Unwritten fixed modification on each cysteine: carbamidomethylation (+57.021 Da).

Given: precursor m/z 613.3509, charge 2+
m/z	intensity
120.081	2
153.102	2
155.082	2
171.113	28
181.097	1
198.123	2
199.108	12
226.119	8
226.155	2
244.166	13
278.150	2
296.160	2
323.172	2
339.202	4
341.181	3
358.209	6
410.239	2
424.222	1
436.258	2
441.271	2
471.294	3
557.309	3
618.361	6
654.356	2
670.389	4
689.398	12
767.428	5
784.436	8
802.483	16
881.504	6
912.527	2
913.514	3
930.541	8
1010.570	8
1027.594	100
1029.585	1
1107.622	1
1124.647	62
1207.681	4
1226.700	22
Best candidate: TPPQLAFLNPK
Certainty: confident, 99%
Alternative assignments: none found
Mods: none; Calculated monoisotopic mass: 1224.6867 Da; Share of listed intensity explained: 85%; Cleavages seen: 9 of 10; Protein's organism: Trichoplusia ni; Precursor neutral mass: 1224.687 Da
Ions assigned:
120.081 imm. F
171.113 a2
181.097 b2-H2O
198.123 internal-PQ-CO
199.108 b2
226.119 internal-PQ
226.155 y2-H2O
244.166 y2
278.150 b3-H2O
296.160 b3
323.172 internal-PPQ
339.202 internal-PQL
341.181 y3-NH3
358.209 y3
410.239 internal-PQLA
424.222 b4
436.258 internal-PPQL
471.294 y4
557.309 internal-PQLAF
618.361 y5
670.389 internal-PQLAFL
689.398 y6
802.483 y7
913.514 y8-NH3
930.541 y8
1010.570 y9-NH3
1027.594 y9
1107.622 y10-NH3
1124.647 y10

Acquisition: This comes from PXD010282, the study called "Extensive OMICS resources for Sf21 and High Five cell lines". Organisms in this study: Spodoptera frugiperda and Trichoplusia ni. Recorded for this sample: strain: High Five; material: cells; extract: tryptic peptides, high pH reversed-phase prefractionated; method: MaxQuant Andromeda peak list, HCD FTMS. The protease used was trypsin. Processing: isotope clusters collapsed and converted to charge 1; other peaks left as measured.